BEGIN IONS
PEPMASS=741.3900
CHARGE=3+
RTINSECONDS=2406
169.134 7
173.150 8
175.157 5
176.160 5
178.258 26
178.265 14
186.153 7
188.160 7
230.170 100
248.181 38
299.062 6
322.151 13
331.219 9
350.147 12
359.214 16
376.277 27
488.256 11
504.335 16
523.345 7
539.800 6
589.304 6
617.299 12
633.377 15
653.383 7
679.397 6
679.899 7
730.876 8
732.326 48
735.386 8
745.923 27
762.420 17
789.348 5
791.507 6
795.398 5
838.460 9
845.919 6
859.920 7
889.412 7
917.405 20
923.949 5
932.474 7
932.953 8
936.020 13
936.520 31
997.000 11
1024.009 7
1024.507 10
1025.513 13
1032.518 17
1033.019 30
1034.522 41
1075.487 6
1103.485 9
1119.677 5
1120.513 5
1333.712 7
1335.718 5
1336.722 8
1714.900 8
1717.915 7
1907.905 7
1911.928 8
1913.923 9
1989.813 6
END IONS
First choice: [+229.1629]-EEEDGQWK[+229.1629]EEQK[+229.1629], high, 99%
Chemical formula: C88[13C]12H155N20[15N]3O33
Error: +0.5 ppm
Intensity explained: 47%
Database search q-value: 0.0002
From protein: Protein SEC13 homolog (Sec13, G3GX44)
Measured neutral mass: 2221.148 Da
Order taken from the database: none
Marked peaks:
376.28,y1 +K[+229.1629]
504.34,y2 +Q
633.38,y3 +E
762.42,y4 +E
1119.68,y5 +K[+229.1629]
653.38,y6(2+) +W
745.92,y8(2+) +GQ
932.47,y11(2+) +EED
359.21,b1 +[+229.1629]-E
488.26,b2 +E
617.30,b3 +E
732.33,b4 +D
789.35,b5 +G
917.41,b6 +Q
1103.49,b7 +W
730.88,b8(2+) +K[+229.1629]
795.40,b9(2+) +E
859.92,b10(2+) +E
923.95,b11(2+) +Q
331.22,a1
589.30,a3
889.41,a6
1075.49,a7
735.39,precursor-18(3+)
230.17,tag ion

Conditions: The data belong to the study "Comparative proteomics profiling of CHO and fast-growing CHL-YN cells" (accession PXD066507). The sample derives from Cricetulus griseus. The sample: tmt channels: CHO-K1-IgG cells, CHL-YN-IgG cells, lung tissue (triplicates); fraction: 12. The peptides come from proteins digested with trypsin. MS2 spectra: HCD, acquired on Orbitrap Fusion Lumos.